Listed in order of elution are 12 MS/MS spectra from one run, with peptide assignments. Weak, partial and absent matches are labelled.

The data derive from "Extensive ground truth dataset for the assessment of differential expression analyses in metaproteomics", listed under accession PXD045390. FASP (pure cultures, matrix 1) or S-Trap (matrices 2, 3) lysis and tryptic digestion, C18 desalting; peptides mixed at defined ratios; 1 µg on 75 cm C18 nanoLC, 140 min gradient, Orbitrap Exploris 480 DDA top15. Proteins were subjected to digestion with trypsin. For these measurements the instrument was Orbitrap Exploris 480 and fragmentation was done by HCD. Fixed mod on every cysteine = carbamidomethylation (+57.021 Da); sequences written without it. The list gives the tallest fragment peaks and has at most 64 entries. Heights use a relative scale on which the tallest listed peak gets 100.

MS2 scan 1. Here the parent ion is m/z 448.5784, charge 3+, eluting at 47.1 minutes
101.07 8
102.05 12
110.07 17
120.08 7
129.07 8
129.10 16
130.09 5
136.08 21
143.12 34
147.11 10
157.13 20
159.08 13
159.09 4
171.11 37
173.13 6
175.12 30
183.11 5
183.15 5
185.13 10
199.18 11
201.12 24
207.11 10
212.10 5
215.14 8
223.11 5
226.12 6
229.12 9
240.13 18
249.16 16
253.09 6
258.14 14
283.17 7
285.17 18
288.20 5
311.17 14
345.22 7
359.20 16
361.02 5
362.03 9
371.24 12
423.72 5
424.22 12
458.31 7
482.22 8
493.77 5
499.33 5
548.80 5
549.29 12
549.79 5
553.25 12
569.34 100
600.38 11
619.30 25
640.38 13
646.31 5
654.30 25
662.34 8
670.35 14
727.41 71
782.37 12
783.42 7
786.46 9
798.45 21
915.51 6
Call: VEQAEWTKPVR isolated at M+1
Confidence: probable, 90%
Molecular formula: C60H95N17O18
Calculated mass: 1341.7041 Da
Intensity explained: 17%
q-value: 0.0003
Interpreted peaks: 175.12 y(1)+ +R | 371.24 y(3)+ +PV | 499.33 y(4)+ +K | 600.38 y(5)+ +T | 786.46 y(6)+ +W | 915.51 y(7)+ +E | 493.77 y(8)++ +A | 229.12 b(2)+ +VE | 548.80 y(9)-H2O++ | 549.29 y(9)-NH3++ | 201.12 a(2)+ | 101.07 Imm-Q | 102.05 Imm-E | 159.09 Imm-W

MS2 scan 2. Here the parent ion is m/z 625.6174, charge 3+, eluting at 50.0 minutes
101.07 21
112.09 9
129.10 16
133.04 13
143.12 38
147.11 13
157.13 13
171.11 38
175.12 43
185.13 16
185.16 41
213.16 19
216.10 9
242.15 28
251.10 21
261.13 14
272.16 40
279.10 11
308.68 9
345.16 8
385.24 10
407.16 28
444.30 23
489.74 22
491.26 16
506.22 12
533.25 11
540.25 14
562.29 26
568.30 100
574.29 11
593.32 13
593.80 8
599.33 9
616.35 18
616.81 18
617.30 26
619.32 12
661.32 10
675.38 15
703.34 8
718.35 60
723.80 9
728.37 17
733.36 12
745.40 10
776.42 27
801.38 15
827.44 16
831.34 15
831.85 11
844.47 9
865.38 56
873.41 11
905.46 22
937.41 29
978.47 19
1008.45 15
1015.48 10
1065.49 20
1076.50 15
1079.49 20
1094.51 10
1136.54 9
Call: VLSQTM[+15.9949]DGDAHTYTYR isolated at M+1
Confidence: unlikely, 35%
Interpreted peaks: 175.12 y(1)+ +R | 703.34 y(5)+ | 723.80 y(12)++ | 831.34 y(14)++ +SQ | 213.16 b(2)+ +VL | 1008.45 y(8)-H2O+ | 1065.49 y(9)-H2O+ | 185.16 a(2)+ | 101.07 Imm-Q | 112.09 Imm-R-NH3

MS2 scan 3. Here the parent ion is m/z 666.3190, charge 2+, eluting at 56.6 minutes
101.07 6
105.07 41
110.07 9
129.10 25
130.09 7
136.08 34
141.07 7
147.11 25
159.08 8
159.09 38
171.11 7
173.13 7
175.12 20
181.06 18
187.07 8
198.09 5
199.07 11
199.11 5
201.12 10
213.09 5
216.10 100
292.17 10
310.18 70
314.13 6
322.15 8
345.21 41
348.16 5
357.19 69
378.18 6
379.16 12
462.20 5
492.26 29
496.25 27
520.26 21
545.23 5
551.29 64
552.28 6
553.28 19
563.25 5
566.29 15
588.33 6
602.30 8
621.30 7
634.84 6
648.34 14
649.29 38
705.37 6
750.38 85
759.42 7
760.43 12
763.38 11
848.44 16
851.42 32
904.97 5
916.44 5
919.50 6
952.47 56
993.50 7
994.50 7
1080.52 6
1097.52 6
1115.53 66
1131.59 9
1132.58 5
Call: SQYTTPSEYVR isolated at M+1
Confidence: confident, 99%
Molecular formula: C58H87N15O21
Calculated mass: 1329.6201 Da
Intensity explained: 37%
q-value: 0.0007
Interpreted peaks: 175.12 y(1)+ +R | 566.29 y(4)+ +EYV | 750.38 y(6)+ +PS | 851.42 y(7)+ +T | 952.47 y(8)+ +T | 1115.53 y(9)+ +Y | 216.10 b(2)+ +SQ | 379.16 b(3)+ +Y | 1097.52 y(9)-H2O+ | 198.09 b(2)-H2O+ | 199.07 b(2)-NH3+ | 462.20 b(4)-H2O+ | 563.25 b(5)-H2O+ | 314.13 int(PSE) | 101.07 Imm-Q | 136.08 Imm-Y

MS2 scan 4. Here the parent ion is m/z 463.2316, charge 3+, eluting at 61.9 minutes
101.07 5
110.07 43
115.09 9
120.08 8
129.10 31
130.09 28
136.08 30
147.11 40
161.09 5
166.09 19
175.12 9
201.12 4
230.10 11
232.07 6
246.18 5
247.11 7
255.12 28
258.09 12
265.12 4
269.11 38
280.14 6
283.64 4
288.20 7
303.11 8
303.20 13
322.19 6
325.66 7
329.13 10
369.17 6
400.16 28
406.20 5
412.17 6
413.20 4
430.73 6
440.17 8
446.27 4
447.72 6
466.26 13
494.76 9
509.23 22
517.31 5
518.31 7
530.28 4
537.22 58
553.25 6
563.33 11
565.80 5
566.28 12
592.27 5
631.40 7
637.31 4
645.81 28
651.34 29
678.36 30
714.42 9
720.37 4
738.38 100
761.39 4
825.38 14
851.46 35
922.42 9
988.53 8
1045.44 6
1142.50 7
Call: PCAAHLSGQYGVK
Confidence: confident, 99%
Molecular formula: C60H94N18O18S
Calculated mass: 1386.6714 Da
Intensity explained: 73%
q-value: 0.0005
Interpreted peaks: 147.11 y(1)+ +K | 246.18 y(2)+ +V | 303.20 y(3)+ +G | 466.26 y(4)+ +Y | 651.34 y(6)+ +GQ | 738.38 y(7)+ +S | 851.46 y(8)+ +L | 988.53 y(9)+ +H | 494.76 y(9)++ | 530.28 y(10)++ +A | 565.80 y(11)++ +A | 645.81 y(12)++ +C | 258.09 b(2)+ +PC | 329.13 b(3)+ +A | 400.16 b(4)+ +A | 537.22 b(5)+ +H | 269.11 b(5)++ | 325.66 b(6)++ +L | 369.17 b(7)++ +S | 922.42 b(9)+ +GQ | 1142.50 b(11)+ +YG | 129.10 y(1)-H2O+ | 130.09 y(1)-NH3+ | 720.37 y(7)-H2O+ | 637.31 y(12)-NH3++ | 230.10 a(2)+ | 509.23 a(5)+ | 201.12 int(LS) | 232.07 int(CA) | 280.14 int(AAH) | 303.11 int(CAA) | 322.19 int(AHL) | 440.17 int(CAAH) | 101.07 Imm-Q | 110.07 Imm-H | 136.08 Imm-Y

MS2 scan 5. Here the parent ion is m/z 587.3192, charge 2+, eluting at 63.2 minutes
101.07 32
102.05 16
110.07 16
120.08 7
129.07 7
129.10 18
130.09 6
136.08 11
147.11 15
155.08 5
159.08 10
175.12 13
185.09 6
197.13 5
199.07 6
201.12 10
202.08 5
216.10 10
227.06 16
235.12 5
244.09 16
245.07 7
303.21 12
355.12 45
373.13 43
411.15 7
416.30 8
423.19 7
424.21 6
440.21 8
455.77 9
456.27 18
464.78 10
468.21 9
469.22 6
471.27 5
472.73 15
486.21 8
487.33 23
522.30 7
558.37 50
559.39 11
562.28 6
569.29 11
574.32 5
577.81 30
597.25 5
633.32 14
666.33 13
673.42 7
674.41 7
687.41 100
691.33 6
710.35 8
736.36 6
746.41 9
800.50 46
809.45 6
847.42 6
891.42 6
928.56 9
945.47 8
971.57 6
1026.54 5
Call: AGEDLEALARK isolated at M+1
Confidence: confident, 98%
Molecular formula: C49H85N15O18
Calculated mass: 1171.6197 Da
Intensity explained: 53%
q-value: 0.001
Organism: Rhizobium leguminosarum
Interpreted peaks: 147.11 y(1)+ +K | 303.21 y(2)+ +R | 487.33 y(4)+ +LA | 558.37 y(5)+ +A | 687.41 y(6)+ +E | 800.50 y(7)+ +L | 129.07 b(2)+ +AG | 373.13 b(4)+ +ED | 129.10 y(1)-H2O+ | 130.09 y(1)-NH3+ | 355.12 b(4)-H2O+ | 468.21 b(5)-H2O+ | 597.25 b(6)-H2O+ | 101.07 a(2)+ | 577.81 precursor-H2O++ | 102.05 Imm-E

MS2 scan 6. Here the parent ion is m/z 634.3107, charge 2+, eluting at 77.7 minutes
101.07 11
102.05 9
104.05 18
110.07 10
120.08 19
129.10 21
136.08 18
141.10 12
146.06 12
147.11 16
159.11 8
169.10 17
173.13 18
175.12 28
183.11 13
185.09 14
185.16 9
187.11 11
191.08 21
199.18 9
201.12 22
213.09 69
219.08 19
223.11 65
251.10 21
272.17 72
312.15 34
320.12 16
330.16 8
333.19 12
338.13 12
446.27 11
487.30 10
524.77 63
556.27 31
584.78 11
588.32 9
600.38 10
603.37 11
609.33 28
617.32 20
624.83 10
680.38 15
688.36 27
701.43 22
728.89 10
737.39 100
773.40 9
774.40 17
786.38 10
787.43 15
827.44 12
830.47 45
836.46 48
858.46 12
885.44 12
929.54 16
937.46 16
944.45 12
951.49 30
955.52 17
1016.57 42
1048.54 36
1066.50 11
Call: MSPDVGAYIASR isolated at M+1
Confidence: confident, 99%
Molecular formula: C54H87N15O18S
Calculated mass: 1265.6074 Da
Intensity explained: 35%
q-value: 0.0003
Interpreted peaks: 175.12 y(1)+ +R | 333.19 y(3)+ +AS | 446.27 y(4)+ +I | 609.33 y(5)+ +Y | 680.38 y(6)+ +A | 737.39 y(7)+ +G | 836.46 y(8)+ +V | 951.49 y(9)+ +D | 1048.54 y(10)+ +P | 524.77 y(10)++ | 219.08 b(2)+ +MS | 191.08 a(2)+ | 312.15 int(PDV) | 104.05 Imm-M | 136.08 Imm-Y

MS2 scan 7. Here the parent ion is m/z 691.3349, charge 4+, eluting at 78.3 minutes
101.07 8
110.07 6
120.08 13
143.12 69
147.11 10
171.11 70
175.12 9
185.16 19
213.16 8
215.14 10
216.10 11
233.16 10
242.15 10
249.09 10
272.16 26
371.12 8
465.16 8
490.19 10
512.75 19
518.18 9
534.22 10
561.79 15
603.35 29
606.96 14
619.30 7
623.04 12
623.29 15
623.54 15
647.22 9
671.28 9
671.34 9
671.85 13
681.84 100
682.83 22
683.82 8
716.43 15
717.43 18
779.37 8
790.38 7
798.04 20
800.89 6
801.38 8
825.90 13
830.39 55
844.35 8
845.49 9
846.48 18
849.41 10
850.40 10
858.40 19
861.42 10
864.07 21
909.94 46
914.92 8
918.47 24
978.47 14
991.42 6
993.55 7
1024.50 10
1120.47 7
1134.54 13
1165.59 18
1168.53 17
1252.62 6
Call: AVTPGTYDHPAANVEDMYRPELSAR isolated at M+2
Confidence: confident, 99%
Molecular formula: C119H182N34O40S
Calculated mass: 2759.2973 Da
Intensity explained: 44%
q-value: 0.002
Interpreted peaks: 175.12 y(1)+ +R | 561.79 y(9)++ | 619.30 y(10)++ +D | 683.82 y(11)++ +E | 790.38 y(13)++ +NV | 825.90 y(14)++ +A | 861.42 y(15)++ +A | 909.94 y(16)++ +P | 606.96 y(16)+++ | 978.47 y(17)++ +H | 798.04 y(21)+++ | 830.39 y(22)+++ +P | 623.04 y(22)++++ | 864.07 y(23)+++ +T | 171.11 b(2)+ +AV | 272.16 b(3)+ +T | 143.12 a(2)+ | 534.22 int(PGTYD) | 110.07 Imm-H | 623.29 y(22)++++ M+1 | 623.54 y(22)++++ M+2

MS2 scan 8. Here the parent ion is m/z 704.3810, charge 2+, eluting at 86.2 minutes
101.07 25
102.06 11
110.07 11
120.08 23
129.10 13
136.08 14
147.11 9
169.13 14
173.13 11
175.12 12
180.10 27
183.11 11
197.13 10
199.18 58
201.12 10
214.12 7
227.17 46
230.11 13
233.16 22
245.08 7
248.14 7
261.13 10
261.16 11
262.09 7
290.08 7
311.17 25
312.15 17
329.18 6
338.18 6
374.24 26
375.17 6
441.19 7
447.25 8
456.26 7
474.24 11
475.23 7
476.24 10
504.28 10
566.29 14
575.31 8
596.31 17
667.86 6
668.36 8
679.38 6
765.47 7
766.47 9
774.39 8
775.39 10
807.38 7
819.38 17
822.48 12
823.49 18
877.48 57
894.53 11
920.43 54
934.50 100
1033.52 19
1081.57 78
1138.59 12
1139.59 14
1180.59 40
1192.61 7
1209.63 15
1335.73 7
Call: IIFITDEAGAAASK isolated at M+1
Confidence: confident, 99%
Molecular formula: C63H103N15O21
Calculated mass: 1405.7453 Da
Intensity explained: 33%
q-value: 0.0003
Interpreted peaks: 147.11 y(1)+ +K | 447.25 y(5)+ | 504.28 y(6)+ +G | 575.31 y(7)+ +A | 819.38 y(9)+ +DE | 920.43 y(10)+ +T | 1033.52 y(11)+ +I | 1180.59 y(12)+ +F | 227.17 b(2)+ +II | 374.24 b(3)+ +F | 129.10 y(1)-H2O+ | 199.18 a(2)+ | 214.12 int(AAA) | 230.11 int(AAS) | 102.06 Imm-E | 120.08 Imm-F

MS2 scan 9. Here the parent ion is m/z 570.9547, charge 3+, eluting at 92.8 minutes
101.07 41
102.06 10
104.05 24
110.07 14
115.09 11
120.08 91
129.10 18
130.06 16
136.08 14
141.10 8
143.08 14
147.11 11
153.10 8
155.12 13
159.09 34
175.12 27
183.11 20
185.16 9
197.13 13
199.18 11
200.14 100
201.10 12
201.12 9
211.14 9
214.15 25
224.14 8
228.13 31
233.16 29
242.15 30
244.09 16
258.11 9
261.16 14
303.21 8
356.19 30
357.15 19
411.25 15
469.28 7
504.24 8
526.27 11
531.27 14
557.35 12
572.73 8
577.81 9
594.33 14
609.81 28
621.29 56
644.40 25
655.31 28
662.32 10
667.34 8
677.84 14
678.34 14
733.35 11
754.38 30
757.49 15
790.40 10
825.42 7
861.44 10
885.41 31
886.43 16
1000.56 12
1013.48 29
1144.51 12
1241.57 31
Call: NLQLPMQMVEDHVR isolated at M+1
Confidence: confident, 99%
Molecular formula: C72H120N22O22S2
Calculated mass: 1708.8389 Da
Intensity explained: 51%
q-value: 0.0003
Interpreted peaks: 175.12 y(1)+ +R | 411.25 y(3)+ +HV | 526.27 y(4)+ +D | 655.31 y(5)+ +E | 754.38 y(6)+ +V | 885.41 y(7)+ +M | 1013.48 y(8)+ +Q | 1144.51 y(9)+ +M | 1241.57 y(10)+ +P | 621.29 y(10)++ | 677.84 y(11)++ +L | 228.13 b(2)+ +NL | 356.19 b(3)+ +Q | 469.28 b(4)+ +L | 825.42 b(7)+ +PMQ | 733.35 y(12)-NH3++ | 200.14 a(2)+ | 211.14 int(LP) | 214.15 int(LQ-CO) | 242.15 int(LQ) | 101.07 Imm-Q | 102.06 Imm-E | 104.05 Imm-M | 110.07 Imm-H | 678.34 y(11)++ M+1

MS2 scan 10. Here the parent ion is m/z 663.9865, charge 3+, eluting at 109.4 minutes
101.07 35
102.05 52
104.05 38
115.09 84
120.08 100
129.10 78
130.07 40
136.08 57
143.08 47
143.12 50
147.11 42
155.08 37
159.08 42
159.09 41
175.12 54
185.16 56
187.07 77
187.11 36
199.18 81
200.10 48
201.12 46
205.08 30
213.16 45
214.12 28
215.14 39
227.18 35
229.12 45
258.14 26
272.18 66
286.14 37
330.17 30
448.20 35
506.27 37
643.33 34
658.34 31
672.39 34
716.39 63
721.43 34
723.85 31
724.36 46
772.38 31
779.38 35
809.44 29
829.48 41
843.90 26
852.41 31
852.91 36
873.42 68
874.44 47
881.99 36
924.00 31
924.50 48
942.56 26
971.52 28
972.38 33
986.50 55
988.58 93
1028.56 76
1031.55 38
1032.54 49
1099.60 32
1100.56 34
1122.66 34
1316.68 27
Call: ADVEQMSELLTEHSPFR isolated at M+1
Confidence: confident, 99%
Molecular formula: C85H133N23O30S
Calculated mass: 1987.9309 Da
Intensity explained: 33%
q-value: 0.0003
Interpreted peaks: 175.12 y(1)+ +R | 506.27 y(4)+ +SPF | 643.33 y(5)+ +H | 772.38 y(6)+ +E | 873.42 y(7)+ +T | 986.50 y(8)+ +L | 1099.60 y(9)+ +L | 658.34 y(11)++ +SE | 723.85 y(12)++ +M | 852.41 y(14)++ +EQ | 187.07 b(2)+ +AD | 286.14 b(3)+ +V | 779.38 y(13)-NH3++ | 843.90 y(14)-NH3++ | 159.08 a(2)+ | 258.14 a(3)+ | 330.17 int(SEL) | 101.07 Imm-Q | 102.05 Imm-E | 104.05 Imm-M | 120.08 Imm-F | 852.91 y(14)++ M+1

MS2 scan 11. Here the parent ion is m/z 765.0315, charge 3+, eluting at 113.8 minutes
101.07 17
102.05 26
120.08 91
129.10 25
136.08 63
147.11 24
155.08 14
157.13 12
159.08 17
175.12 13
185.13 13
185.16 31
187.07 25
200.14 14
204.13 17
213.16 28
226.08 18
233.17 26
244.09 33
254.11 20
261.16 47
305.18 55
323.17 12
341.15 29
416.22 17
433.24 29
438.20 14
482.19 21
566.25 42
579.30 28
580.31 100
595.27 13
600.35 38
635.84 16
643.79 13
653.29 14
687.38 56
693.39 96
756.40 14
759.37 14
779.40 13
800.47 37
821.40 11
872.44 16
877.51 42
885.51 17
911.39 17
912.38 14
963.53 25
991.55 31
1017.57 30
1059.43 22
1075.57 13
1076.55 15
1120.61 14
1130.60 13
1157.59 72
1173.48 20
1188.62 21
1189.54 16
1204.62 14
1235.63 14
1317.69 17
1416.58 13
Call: DAGPPGASSNGFN[+0.9840]ENLALFQTGK
Confidence: likely, 70%
Lower-ranked matches: DAGPPGASSN[+0.9840]GFNENLALFQTGK [unlikely, 25%]
Too few site-determining ions to place the modification firmly.
Interpreted peaks, taking the likeliest candidate: 147.11 y(1)+ +K | 204.13 y(2)+ +G | 305.18 y(3)+ +T | 433.24 y(4)+ +Q | 580.31 y(5)+ +F | 693.39 y(6)+ +L | 877.51 y(8)+ +LA | 991.55 y(9)+ +N | 1120.61 y(10)+ +E | 1235.63 y(11)+ +N[+0.9840] | 187.07 b(2)+ +DA | 244.09 b(3)+ +G | 341.15 b(4)+ +P | 438.20 b(5)+ +P | 566.25 b(7)+ +GA | 653.29 b(8)+ +S | 911.39 b(11)+ +SNG | 1173.48 b(13)+ +FN[+0.9840] | 1416.58 b(15)+ +EN | 129.10 y(1)-H2O+ | 416.22 y(4)-NH3+ | 226.08 b(3)-H2O+ | 159.08 a(2)+ | 155.08 int(GP) | 157.13 int(LA-CO) | 185.13 int(LA) | 233.17 int(LF-CO) | 261.16 int(LF) | 323.17 int(AGPP) | 101.07 Imm-Q | 102.05 Imm-E | 120.08 Imm-F

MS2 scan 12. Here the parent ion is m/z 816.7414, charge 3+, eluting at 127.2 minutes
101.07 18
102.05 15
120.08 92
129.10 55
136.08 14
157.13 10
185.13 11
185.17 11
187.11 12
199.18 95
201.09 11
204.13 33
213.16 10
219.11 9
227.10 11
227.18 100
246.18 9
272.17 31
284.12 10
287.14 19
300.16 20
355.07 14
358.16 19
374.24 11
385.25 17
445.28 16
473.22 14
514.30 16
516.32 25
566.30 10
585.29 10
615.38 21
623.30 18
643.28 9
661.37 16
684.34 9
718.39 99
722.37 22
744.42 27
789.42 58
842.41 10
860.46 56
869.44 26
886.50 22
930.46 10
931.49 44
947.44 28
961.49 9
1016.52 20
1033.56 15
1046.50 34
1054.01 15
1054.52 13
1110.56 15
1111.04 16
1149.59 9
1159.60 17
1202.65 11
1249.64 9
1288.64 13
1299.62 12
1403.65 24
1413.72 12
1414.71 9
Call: TGQWSTSAQVLEDLAAAGFELPR isolated at M+1
Confidence: confident, 98%
Molecular formula: C108H167N29O36
Calculated mass: 2446.2129 Da
Intensity explained: 45%
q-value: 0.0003
Interpreted peaks: 272.17 y(2)+ +PR | 385.25 y(3)+ +L | 514.30 y(4)+ +E | 661.37 y(5)+ +F | 718.39 y(6)+ +G | 789.42 y(7)+ +A | 860.46 y(8)+ +A | 931.49 y(9)+ +A | 1159.60 y(11)+ +DL | 287.14 b(3)+ +TGQ | 473.22 b(4)+ +W | 947.44 b(9)+ | 1046.50 b(10)+ +V | 1288.64 b(12)+ +LE | 1403.65 b(13)+ +D | 643.28 b(6)-H2O+ | 300.16 int(DLA) | 358.16 int(LED) | 101.07 Imm-Q | 102.05 Imm-E | 120.08 Imm-F